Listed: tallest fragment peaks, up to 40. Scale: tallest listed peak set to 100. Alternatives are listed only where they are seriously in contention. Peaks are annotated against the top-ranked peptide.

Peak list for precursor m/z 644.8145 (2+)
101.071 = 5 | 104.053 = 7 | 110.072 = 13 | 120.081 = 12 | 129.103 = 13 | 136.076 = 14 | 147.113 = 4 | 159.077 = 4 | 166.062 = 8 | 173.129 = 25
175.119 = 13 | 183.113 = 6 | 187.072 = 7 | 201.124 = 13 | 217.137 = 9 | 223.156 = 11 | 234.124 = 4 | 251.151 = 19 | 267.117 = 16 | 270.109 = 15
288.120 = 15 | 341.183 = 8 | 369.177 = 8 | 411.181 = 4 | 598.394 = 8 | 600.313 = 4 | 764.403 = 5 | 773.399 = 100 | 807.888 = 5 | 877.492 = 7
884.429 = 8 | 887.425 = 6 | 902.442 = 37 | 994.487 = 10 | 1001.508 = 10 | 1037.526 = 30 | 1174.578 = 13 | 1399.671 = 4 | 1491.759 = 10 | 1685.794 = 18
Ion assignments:
* 175.119 = y1
* 773.399 = y6
* 902.442 = y7
* 1001.508 = y8
* 187.072 = b2
* 288.120 = b3
* 884.429 = y7-H2O
* 270.109 = b3-H2O
* 369.177 = b4-H2O
* 159.077 = a2
* 173.129 = internal TV-CO
* 183.113 = internal TV-H2O
* 201.124 = internal TV
* 101.071 = imm. Q
* 104.053 = imm. M
Candidate: ADTVEPQELMR (confidence 0.99)
Calculated monoisotopic mass: 1287.6129 Da | Intensity explained: 52% | Backbone bonds with an ion: 5 of 10 | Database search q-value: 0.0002 | From protein: Sarcoplasmic reticulum glycoprotein, putative (Tb04.1H19.730, Q584E9) | Protein positions: 226-236 | Taxon: Trypanosoma brucei | Neutral mass: 1287.614 Da | Stretches of unproven order: A1-D2, P6-M10

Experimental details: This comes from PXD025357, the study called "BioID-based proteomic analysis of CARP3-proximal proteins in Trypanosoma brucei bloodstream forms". The sample was prepared from Trypanosoma brucei. Recorded for this sample: material: cells; time: bloodstream form. The protein sample was treated with trypsin for digestion. Measurements were performed with Q Exactive as the instrument. Multiply charged fragments may be listed at their singly charged m/z, since the data were charge-deconvoluted.